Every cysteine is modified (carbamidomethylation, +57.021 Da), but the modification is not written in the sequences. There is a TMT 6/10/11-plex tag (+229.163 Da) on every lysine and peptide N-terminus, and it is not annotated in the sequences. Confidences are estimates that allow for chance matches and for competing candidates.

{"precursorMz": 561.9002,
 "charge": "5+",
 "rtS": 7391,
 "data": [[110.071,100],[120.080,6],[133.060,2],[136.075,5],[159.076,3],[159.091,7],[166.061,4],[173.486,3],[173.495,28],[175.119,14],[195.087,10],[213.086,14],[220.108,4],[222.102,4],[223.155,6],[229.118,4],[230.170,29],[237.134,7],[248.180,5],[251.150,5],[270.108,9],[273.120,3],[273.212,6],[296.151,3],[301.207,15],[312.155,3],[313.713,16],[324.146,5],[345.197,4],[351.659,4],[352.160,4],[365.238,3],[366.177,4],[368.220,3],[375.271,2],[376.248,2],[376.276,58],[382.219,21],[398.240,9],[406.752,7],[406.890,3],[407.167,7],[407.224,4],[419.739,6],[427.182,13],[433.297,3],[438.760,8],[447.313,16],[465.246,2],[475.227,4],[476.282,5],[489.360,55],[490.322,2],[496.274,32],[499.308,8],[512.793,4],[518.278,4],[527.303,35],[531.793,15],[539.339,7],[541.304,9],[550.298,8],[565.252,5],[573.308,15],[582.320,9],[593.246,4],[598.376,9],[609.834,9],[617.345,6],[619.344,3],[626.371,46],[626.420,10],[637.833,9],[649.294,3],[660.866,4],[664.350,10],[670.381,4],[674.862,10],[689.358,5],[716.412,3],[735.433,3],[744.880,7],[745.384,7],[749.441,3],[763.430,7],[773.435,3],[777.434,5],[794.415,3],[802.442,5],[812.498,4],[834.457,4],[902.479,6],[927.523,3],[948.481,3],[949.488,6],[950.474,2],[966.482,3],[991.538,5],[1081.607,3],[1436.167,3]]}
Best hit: APEVHLDAPDVDVHGPDWHLK
Probability: 99%
Mods: only the fixed ones; Calculated mass: 2804.4652 Da; Error: -0.2 ppm; Share of listed intensity explained: 70%; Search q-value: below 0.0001; Observed mass: 2804.465 Da
Matched peaks: Imm-H 110.071 | Imm-W 159.091 | int(HG) 195.087 | int(PD) 213.086 | int(HL-CO) 223.155 | int(EV) 229.118 | tag ion 230.170 | int(VH) 237.134 | int(HL) 251.150 | int(GPD) 270.108 | a1 273.212 | int(WH-CO) 296.151 | b1 301.207 | int(PDV) 312.155 | y3^2+ 313.713 | int(WH) 324.146 | int(DVH) 352.160 | int(EVH) 366.177 | y1 376.276 | b5^2+ 382.219 | y4-NH3^2+ 398.240 | y4^2+ 406.752 | y8^3+ 406.890 | int(HGPD) 407.167 | y8^3+ 13C 407.224 | int(PDVD) 427.182 | b6^2+ 438.760 | int(VHLD) 465.246 | y2 489.360 | b7^2+ 496.274 | a3 499.308 | y6^2+ 512.793 | b3 527.303 | b8^2+ 531.793 | y7^2+ 541.304 | a4 598.376 | y8^2+ 609.834 | b4 626.371 | y3 626.420 | b10^2+ 637.833 | a5 735.433 | b12^2+ 744.880 | b12^2+ 13C 745.384 | b5 763.430 | b13^2+ 794.415 | y4 812.498 | y5 927.523 | b7 991.538 | y7 1081.607

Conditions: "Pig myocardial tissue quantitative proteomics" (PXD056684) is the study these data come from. The sample is from Sus scrofa domesticus. Experimental condition: strain: Large White; material: myocardial tissue. Protease used: trypsin. Fragment spectra were generated by HCD and measured on Orbitrap Fusion.